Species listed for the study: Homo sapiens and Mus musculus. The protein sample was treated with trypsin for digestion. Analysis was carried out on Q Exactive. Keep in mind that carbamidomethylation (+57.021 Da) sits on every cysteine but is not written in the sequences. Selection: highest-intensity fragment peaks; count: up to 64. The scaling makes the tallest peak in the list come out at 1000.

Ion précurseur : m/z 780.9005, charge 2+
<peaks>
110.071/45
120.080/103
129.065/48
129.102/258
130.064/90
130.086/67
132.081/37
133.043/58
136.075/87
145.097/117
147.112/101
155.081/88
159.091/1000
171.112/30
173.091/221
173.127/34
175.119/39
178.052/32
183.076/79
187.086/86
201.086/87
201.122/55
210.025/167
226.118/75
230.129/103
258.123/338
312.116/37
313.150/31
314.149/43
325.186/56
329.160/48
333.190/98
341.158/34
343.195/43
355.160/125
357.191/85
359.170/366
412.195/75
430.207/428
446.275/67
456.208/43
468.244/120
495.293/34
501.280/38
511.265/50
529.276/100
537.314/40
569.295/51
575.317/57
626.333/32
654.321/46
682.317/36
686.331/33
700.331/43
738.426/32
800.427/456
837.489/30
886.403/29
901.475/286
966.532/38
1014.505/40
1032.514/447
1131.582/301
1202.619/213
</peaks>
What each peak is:
  147.112 y1+ +K
  333.190 y2+ +W
  446.275 y3+ +L
  575.317 y4+ +E
  800.427 y6+ +PQ
  901.475 y7+ +T
  1032.514 y8+ +M
  1131.582 y9+ +V
  1202.619 y10+ +A
  173.091 b2+ +TA
  359.170 b3+ +W
  430.207 b4+ +A
  529.276 b5+ +V
  129.102 y1-H2O+
  130.086 y1-NH3+
  1014.505 y8-H2O+
  155.081 b2-H2O+
  341.158 b3-H2O+
  412.195 b4-H2O+
  511.265 b5-H2O+
  145.097 a2+
  501.280 a5+
  171.112 int AV
  226.118 int PQ
  230.129 int AW-CO
  258.123 int AW
  329.160 int AWA
  355.160 int PQE
  357.191 int WAV
  456.208 int TPQE
  468.244 int PQEL
  654.321 int PQELW
  159.091 immonium W
Peptide: TAWAVMTPQELWK
Reliability: 99%
Modified residues: none; Formula: C73H109N17O19S; Calculated mass: 1559.7806 Da; Precursor mass error: +3.7 ppm; Explained intensity: 78%; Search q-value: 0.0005; Measured neutral mass: 1559.786 Da